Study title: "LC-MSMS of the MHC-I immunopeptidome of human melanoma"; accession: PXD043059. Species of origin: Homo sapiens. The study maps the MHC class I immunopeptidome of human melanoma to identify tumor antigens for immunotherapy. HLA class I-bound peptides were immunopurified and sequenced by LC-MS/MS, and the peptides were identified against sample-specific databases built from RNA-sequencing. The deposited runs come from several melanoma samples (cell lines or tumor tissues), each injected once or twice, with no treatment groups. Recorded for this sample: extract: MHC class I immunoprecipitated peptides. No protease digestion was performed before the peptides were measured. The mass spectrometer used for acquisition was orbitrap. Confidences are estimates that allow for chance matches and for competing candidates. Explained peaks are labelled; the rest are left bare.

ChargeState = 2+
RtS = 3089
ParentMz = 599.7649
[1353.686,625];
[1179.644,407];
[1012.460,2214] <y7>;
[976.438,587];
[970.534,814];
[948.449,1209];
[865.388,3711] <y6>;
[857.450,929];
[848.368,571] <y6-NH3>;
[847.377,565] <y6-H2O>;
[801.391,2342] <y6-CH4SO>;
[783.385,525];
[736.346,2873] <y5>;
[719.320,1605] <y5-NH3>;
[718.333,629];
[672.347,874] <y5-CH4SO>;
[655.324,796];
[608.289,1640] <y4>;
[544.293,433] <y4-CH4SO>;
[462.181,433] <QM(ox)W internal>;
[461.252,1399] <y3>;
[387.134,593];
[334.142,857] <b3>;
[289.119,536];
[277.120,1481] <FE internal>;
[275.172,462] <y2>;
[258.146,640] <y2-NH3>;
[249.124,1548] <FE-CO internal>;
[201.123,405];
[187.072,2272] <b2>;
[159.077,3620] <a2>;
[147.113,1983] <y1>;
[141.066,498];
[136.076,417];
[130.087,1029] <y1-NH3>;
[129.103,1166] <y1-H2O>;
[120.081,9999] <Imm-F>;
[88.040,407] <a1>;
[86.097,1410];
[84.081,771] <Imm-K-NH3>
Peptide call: DAFEQM(ox)WQK
Conf.: 99%
Lower-ranked matches: nothing close
PTMs: oxidation on M6
Calculated mass: 1197.5125 Da
Explained intensity: 81%
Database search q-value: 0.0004
From protein: GPI-anchor transamidase (PIGK, Q92643)
Protein positions: 185-193
Neutral mass: 1197.515 Da
Stretches of unproven order: D1-A2